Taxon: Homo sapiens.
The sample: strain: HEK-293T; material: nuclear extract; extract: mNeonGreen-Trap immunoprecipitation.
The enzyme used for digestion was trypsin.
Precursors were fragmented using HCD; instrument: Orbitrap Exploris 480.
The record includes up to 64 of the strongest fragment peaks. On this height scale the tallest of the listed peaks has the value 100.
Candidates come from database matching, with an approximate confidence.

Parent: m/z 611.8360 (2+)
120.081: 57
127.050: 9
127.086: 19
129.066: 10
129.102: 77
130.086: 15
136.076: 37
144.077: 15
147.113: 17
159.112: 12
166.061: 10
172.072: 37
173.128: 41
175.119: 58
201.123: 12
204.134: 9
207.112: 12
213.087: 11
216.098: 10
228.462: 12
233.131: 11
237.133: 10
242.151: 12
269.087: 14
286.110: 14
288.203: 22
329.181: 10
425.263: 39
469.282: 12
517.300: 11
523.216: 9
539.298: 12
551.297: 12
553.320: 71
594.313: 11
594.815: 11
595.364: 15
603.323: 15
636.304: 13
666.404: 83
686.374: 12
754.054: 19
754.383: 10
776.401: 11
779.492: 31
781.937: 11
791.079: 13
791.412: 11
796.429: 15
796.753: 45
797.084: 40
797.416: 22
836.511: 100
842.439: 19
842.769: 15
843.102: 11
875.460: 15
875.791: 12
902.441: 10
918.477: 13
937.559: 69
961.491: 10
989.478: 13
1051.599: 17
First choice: NGNTGLIQHLR
Confidence: 99%
Modifications: none; Calculated mass: 1221.6578 Da; Explained intensity: 43%; Protein match: Zinc finger protein with KRAB and SCAN domains 8 (ZKSCAN8, Q15776); Protein's organism: Homo sapiens; Observed mass: 1221.657 Da; Peptide ends: one end was not made by the enzyme; Order not shown by the fragments: N1-G2
What each peak is: 175.119 y1 +R | 288.203 y2 +L | 425.263 y3 +H | 553.320 y4 +Q | 666.404 y5 +I | 779.492 y6 +L | 836.511 y7 +G | 937.559 y8 +T | 469.282 y8^2 | 1051.599 y9 +N | 172.072 b2 +NG | 517.300 y9-H2O^2 | 269.087 b3-NH3 | 144.077 a2 | 603.323 p-NH3^2 | 216.098 int. NT | 242.151 int. IQ